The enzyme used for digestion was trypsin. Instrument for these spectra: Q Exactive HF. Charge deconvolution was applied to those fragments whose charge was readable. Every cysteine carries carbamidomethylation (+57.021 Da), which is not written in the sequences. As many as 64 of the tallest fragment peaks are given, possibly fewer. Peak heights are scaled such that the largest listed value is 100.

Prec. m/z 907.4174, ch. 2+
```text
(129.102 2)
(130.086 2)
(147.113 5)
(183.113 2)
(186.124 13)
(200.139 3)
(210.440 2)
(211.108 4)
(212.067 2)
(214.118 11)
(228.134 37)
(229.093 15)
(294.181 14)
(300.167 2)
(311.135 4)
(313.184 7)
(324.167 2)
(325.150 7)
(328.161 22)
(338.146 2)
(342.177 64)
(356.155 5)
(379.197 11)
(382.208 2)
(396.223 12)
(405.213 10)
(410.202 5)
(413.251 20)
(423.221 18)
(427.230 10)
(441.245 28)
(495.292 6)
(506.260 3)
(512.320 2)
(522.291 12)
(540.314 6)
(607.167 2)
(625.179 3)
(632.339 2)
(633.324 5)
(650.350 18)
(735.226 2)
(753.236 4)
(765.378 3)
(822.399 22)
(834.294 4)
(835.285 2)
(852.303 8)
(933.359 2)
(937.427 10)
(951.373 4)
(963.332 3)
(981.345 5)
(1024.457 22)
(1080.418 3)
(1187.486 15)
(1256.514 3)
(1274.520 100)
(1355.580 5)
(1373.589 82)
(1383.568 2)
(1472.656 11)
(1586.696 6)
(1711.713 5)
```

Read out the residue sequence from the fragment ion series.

The neutral mass of the precursor (m/z 907.4174, 2+) is 1812.820 Da.

Start at 19.018 (water plus a proton) and follow the y series from the C-terminus:
y1 147.113: +128.095 = K
y2 294.181: +147.068 = F
y3 423.221: +129.040 = E
y4 522.291: +99.070 = V
y5 650.350: +128.059 = Q
y6 765.378: +115.028 = D
y7 822.399: +57.021 = G
y8 937.427: +115.028 = D
y9 1024.457: +87.030 = S
y10 1187.486: +163.029 = M(+31.99)
y11 1274.520: +87.034 = S
y12 1373.589: +99.069 = V
y13 1472.656: +99.067 = V
y14 1586.696: +114.040 = N
Difference between MH+ and the last y ion: 227.13 = tentatively A + R, or L/I + N, or Q + V, order unknown

We read the b series from the N-terminus, starting from a proton (1.007):
b2 228.134: +227.127 = tentatively A + R, or L/I + N, or Q + V, order unknown
b3 342.177: +114.043 = N
b4 441.245: +99.068 = V
b5 540.314: +99.069 = V

Together the steps give [227.127]NVVSM(+31.99)SDGDQVEFK, with each open stretch written as its mass.

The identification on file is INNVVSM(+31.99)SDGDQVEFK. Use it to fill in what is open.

227.127: IN, 227.127 by calculation
Peptide mass: 1812.820 Da (calculated).

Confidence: high, 90%
Marked peaks:
m/z 129.102: y1-H2O
m/z 130.086: y1-NH3
m/z 147.113: y1
m/z 186.124: int. NV-CO
m/z 200.139: a2
m/z 211.108: b2-NH3
m/z 214.118: int. NV
m/z 228.134: b2
m/z 229.093: int. NN
m/z 294.181: y2
m/z 324.167: b3-H2O
m/z 325.150: b3-NH3
m/z 328.161: int. NNV
m/z 342.177: b3
m/z 405.213: y3-H2O
m/z 413.251: a4
m/z 423.221: y3
m/z 427.230: int. NNVV
m/z 441.245: b4
m/z 512.320: a5
m/z 522.291: y4
m/z 540.314: b5
m/z 632.339: y5-H2O
m/z 633.324: y5-NH3
m/z 650.350: y5
m/z 765.378: y6
m/z 822.399: y7
m/z 937.427: y8
m/z 1024.457: y9
m/z 1187.486: y10
m/z 1256.514: y11-H2O
m/z 1274.520: y11
m/z 1355.580: y12-H2O
m/z 1373.589: y12
m/z 1472.656: y13
m/z 1586.696: y14